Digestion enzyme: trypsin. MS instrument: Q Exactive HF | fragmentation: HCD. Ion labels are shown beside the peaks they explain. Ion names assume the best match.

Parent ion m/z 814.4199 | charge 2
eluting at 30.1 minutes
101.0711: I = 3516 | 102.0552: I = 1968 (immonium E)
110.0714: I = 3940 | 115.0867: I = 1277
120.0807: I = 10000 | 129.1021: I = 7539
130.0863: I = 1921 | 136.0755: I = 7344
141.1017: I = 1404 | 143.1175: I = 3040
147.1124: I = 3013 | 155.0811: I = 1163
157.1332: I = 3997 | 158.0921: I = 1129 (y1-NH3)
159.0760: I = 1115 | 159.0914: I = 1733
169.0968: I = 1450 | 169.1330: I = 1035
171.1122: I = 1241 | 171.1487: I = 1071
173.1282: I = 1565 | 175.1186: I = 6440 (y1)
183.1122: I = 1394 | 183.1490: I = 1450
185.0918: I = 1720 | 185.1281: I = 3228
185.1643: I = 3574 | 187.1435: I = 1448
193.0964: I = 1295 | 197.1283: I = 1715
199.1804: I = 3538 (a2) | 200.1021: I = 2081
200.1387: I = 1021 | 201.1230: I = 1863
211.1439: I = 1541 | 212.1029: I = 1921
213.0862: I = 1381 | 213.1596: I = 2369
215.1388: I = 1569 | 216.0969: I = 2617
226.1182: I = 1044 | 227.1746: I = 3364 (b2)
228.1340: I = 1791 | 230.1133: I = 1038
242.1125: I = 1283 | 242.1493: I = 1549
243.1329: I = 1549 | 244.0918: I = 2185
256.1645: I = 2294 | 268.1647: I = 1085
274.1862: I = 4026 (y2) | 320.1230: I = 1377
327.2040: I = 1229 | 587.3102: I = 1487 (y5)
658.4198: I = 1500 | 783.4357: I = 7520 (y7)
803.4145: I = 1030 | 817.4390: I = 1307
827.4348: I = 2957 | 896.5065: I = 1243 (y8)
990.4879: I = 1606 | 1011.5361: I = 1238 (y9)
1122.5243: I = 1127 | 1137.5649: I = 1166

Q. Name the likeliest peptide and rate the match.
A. LLETC[Carbamidomethyl]DIPVPTDVR
Assignment confidence: 0.99
Lower-ranked matches: none in contention

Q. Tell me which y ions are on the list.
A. y1, y2, y5, y7, y8 and y9.

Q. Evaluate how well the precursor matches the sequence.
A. The computed m/z is 814.4216; the error is therefore -2.1 ppm.

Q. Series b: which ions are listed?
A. b2.